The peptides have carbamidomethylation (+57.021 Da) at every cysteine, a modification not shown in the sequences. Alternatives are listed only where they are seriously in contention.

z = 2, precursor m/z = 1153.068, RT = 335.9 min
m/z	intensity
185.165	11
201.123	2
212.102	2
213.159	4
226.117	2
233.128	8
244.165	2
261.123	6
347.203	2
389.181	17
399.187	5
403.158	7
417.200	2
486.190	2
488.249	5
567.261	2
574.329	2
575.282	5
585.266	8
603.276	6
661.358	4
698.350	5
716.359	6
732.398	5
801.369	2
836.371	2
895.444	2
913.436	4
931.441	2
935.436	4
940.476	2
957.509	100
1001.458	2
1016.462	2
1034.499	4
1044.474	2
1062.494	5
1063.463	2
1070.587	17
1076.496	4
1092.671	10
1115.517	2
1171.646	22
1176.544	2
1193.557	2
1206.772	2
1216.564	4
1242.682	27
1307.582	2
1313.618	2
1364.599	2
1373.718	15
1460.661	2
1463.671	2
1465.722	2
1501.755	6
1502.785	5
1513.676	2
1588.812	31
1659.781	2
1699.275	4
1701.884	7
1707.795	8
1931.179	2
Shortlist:
- TVSEWISQMATLPQASNLATR as its M+1 isotope, 90%
Calculated monoisotopic mass: 2303.1580 Da; Explained intensity: 71%; Bond coverage: 14 of 20; Protein match: E3 ubiquitin-protein ligase HUWE1 (HUWE1, Q7Z6Z7); Observed mass: 2304.121 Da (M+1 peak)
Peaks accounted for: y3 = 347.203; y5 = 574.329; y6 = 661.358; y7 = 732.398; y9 = 957.509; y10 = 1070.587; y11 = 1171.646; y12 = 1242.682; y13 = 1373.718; y14 = 1501.755; y15 = 1588.812; y16 = 1701.884; b2 = 201.123; b4 = 417.200; b5 = 603.276; b6 = 716.359; b8 = 931.441; b9 = 1062.494; y9-NH3 = 940.476; b4-H2O = 399.187; b5-H2O = 585.266; b6-H2O = 698.350; b8-H2O = 913.436; b9-H2O = 1044.474; b10-H2O = 1115.517; b11-H2O = 1216.564; a5 = 575.282; a9 = 1034.499; internal PQ = 226.117; internal SEW = 403.158

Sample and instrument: Organism(s): Homo sapiens. Experimental condition: material: cell lysate tryptic digest; method: 1D RP UHPLC-MS/MS, 480 min gradient. The peptides come from proteins digested with trypsin. MS2 fragmentation method: HCD.